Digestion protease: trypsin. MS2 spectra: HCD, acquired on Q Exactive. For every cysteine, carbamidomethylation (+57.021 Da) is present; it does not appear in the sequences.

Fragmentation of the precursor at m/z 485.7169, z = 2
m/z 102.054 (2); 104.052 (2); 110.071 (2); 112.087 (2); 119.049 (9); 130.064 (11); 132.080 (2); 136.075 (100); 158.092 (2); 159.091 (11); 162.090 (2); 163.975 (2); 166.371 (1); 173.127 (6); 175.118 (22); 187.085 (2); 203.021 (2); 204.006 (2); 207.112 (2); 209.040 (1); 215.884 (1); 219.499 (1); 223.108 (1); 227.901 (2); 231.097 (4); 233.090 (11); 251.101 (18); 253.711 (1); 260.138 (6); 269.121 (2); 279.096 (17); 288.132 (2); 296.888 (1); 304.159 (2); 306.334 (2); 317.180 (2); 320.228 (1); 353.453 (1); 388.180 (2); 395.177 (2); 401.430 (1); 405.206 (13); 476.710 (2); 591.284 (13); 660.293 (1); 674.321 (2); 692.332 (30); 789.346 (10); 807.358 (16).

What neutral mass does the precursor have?
The calculation (m/z − 1.00728) × 2 returns 969.419 Da.

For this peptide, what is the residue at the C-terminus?
Residue: arginine (R).

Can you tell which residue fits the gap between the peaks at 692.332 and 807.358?
Gap of 115.026 observed, consistent with residue mass 115.027 for aspartate (D).

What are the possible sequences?
YDTWTER (confidence 0.99)

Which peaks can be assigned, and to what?
mz,ion
102.054,imm E
112.087,imm R-NH3
136.075,imm Y
158.092,y1-NH3
159.091,imm W
175.118,y1
231.097,TE internal
251.101,a2
260.138,TW-CO internal
279.096,b2
288.132,TW internal
304.159,y2
388.180,y3-NH3
395.177,y6-H2O++
405.206,y3
476.710,p-H2O++
591.284,y4
674.321,y5-H2O
692.332,y5
789.346,y6-H2O
807.358,y6

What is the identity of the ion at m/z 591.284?
The peak at m/z 591.284 is y4: the last 4 residues (WTER), charge 1+.

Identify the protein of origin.
Signal peptidase complex subunit 2 (bma-spcs-2, A0A0J9Y180), residues 49 to 55.

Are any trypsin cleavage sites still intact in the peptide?
No.